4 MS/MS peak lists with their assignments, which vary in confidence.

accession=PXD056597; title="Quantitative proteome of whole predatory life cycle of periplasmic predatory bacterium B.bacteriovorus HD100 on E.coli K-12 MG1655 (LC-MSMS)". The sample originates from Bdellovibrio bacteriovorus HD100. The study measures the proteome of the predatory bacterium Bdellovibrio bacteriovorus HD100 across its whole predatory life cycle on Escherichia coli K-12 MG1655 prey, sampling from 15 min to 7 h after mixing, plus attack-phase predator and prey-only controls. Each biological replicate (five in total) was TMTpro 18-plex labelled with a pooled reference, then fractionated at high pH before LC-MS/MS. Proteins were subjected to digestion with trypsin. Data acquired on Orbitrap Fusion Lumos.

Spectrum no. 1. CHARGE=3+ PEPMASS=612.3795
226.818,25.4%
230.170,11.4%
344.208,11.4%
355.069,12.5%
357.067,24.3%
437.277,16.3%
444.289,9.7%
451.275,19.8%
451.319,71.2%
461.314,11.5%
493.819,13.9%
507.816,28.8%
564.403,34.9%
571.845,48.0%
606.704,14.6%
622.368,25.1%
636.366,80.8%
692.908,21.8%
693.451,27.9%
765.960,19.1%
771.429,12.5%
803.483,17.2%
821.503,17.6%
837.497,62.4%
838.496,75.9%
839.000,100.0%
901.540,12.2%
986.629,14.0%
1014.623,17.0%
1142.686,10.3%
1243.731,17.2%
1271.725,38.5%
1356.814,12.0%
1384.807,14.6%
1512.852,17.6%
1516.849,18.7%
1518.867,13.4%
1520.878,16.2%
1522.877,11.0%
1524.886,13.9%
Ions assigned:
344.208  b3++
451.275  b5++
451.319  y1
461.314  b1
507.816  b6++
564.403  y2
571.845  b7++
606.704  parent-NH3+++
636.366  b8++
692.908  b9++
693.451  y3
771.429  b4-NH3
821.503  y4
901.540  b5
986.629  a6
1014.623  b6
1142.686  b7
1243.731  a8
1271.725  b8
1356.814  y9-H2O
1384.807  b9
Match: [+304.2071]-RPETLLQEIK[+304.2071]
Certainty: 0.99
Other contenders: none found
Chemical formula: C70[13C]14H145N17[15N]4O23
Protein: PLD phosphodiesterase domain-containing protein (Bd3603, Q6MHE6)

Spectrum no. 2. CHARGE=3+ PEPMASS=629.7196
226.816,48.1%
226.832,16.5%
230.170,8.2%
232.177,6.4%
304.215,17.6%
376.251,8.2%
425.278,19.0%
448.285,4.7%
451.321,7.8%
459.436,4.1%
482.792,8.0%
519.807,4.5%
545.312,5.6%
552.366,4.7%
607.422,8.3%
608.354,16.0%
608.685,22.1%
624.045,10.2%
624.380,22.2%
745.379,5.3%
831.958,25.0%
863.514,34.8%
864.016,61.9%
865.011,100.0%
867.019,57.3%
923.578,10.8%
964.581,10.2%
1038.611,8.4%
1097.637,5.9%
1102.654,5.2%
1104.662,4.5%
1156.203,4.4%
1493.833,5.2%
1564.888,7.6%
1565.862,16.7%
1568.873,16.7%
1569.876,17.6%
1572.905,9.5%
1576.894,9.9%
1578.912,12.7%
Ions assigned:
304.215  y2++
376.251  b1
425.278  y4++
482.792  y5++
519.807  b4++
607.422  y2
624.045  parent-NH3+++
624.380  parent-NH3+++ iso1
923.578  b3
964.581  y5
1038.611  b4
Match: [+304.2071]-AK[+304.2071]DDIEK[+304.2071]R
Certainty: 0.60
Other contenders: [+304.2071]-AK[+304.2071]DDLEK[+304.2071]R, probability 0.35

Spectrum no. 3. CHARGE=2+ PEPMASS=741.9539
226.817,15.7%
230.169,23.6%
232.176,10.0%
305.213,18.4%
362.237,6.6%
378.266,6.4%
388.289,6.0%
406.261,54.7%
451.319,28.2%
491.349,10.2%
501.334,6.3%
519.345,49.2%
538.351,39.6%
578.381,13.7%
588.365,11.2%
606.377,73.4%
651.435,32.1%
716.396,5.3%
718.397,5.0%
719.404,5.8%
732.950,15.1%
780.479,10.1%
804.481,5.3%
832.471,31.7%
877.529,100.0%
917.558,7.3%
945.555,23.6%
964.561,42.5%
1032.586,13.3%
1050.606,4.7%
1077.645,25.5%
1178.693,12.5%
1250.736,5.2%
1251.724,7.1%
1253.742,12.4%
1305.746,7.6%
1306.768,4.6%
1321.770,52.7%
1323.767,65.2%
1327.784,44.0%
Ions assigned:
305.213  tag ion
378.266  a1
406.261  b1
451.319  y1
491.349  a2
501.334  b2-H2O
519.345  b2
538.351  y2
578.381  a3
588.365  b3-H2O
606.377  b3
651.435  y3
732.950  parent-H2O++
780.479  y4
804.481  a5
832.471  b5
877.529  y5
917.558  a6
945.555  b6
964.561  y6
1032.586  b7
1077.645  y7
Match: [+304.2071]-TLSPELSK[+304.2071]
Certainty: 0.99
Other contenders: none found
Chemical formula: C54[13C]14H117N11[15N]4O20
Protein: PLD phosphodiesterase domain-containing protein (Bd3603, Q6MHE6)

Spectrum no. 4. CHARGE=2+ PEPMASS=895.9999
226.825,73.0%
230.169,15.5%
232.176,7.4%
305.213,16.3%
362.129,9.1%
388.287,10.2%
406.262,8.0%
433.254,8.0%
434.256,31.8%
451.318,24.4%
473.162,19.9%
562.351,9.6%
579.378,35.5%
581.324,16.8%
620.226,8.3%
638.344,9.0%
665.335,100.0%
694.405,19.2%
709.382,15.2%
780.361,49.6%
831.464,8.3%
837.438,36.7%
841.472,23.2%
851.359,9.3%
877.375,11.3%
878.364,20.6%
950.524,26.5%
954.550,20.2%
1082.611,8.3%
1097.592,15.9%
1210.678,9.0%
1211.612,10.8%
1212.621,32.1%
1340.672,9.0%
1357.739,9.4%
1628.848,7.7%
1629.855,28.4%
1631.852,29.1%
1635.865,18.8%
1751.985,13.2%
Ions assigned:
305.213  tag ion
406.262  a1
434.256  b1
451.318  y1
562.351  y2-NH3
579.378  y2
581.324  b2
638.344  b3
694.405  y3
709.382  b4
837.438  b5
841.472  y4
950.524  b6
954.550  y5
1082.611  y6
1097.592  b7
1210.678  y8
1212.621  b8
1340.672  b9
1357.739  y9
Match: [+304.2071]-EFGAQLFDQK[+304.2071]
Certainty: 0.99
Other contenders: none found
Chemical formula: C70[13C]14H129N15[15N]4O23
Protein: PLD phosphodiesterase domain-containing protein (Bd3603, Q6MHE6)